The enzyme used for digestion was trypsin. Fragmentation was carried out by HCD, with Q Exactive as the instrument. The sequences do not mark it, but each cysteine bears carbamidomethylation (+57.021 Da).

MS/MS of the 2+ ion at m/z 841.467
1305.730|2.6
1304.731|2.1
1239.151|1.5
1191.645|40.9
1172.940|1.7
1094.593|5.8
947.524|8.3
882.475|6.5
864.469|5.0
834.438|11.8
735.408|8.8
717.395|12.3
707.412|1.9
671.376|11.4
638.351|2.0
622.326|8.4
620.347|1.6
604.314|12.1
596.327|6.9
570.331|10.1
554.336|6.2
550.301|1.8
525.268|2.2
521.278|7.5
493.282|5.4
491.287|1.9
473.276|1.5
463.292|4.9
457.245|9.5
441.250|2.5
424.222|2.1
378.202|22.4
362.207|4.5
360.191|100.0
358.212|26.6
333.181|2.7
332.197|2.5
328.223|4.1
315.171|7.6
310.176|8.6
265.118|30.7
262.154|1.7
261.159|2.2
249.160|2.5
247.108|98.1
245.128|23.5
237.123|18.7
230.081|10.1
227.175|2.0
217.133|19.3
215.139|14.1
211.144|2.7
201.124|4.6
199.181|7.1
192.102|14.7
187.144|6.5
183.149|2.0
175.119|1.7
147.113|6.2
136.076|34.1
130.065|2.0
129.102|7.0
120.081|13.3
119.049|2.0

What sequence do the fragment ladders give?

The neutral mass calculated from the precursor m/z 841.467 and charge 2+ is 1680.919 Da.

From the C-terminus, the y series, with water plus one proton (19.018) as its origin:
y1 147.113: +128.095 = K
y2 310.176: +163.063 = Y
y3 457.245: +147.069 = F
y4 570.331: +113.086 = L/I
y5 671.376: +101.045 = T
y6 834.438: +163.062 = Y
y7 947.524: +113.086 = L/I
y8 1094.593: +147.069 = F
y9 1191.645: +97.052 = P
y10 1304.731: +113.086 = L/I
What remains between the final y ion and the whole peptide (MH+)? 377.20 = residues not identified by this step

Beginning at a proton (1.007), read the b ions from the N-terminus:
b2 265.118: +264.111 = maybe T + Y; order not shown
b3 378.202: +113.084 = L/I
b4 491.287: +113.085 = L/I
b6 735.408: +244.121 = maybe F + P, or L/I + M; order not shown

Combined: {264.111}LLPFLYTLFYK. These steps give only the mass of each gap. Mass does not tell L from I, so L stands for either.

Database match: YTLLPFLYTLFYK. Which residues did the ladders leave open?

YT accounts for the 264.111 gap (calc. 264.111).
Its calculated mass is 1680.917 Da, and the precursor gives 1680.919.

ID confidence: 0.99
Peaks accounted for: 120.081 -> imm. F | 129.102 -> y1-H2O | 136.076 -> imm. Y | 147.113 -> y1 | 183.149 -> internal LP-CO | 187.144 -> internal TL-CO | 199.181 -> internal LL-CO | 211.144 -> internal LP | 215.139 -> internal TL | 217.133 -> internal PF-CO | 227.175 -> internal LL | 237.123 -> a2 | 245.128 -> internal PF | 247.108 -> b2-H2O | 261.159 -> internal FL | 265.118 -> b2 | 310.176 -> y2 | 328.223 -> internal TLL | 358.212 -> internal LPF | 360.191 -> b3-H2O | 362.207 -> internal TLF | 378.202 -> b3 | 424.222 -> internal FLY | 457.245 -> y3 | 463.292 -> a4 | 473.276 -> b4-H2O | 491.287 -> b4 | 521.278 -> internal PFLY | 525.268 -> internal FLYT | 570.331 -> y4 | 596.327 -> y9++ | 622.326 -> internal PFLYT | 671.376 -> y5 | 707.412 -> a6 | 717.395 -> b6-H2O | 735.408 -> b6 | 834.438 -> y6 | 947.524 -> y7 | 1094.593 -> y8 | 1191.645 -> y9 | 1304.731 -> y10 | 1305.730 -> y10 M+1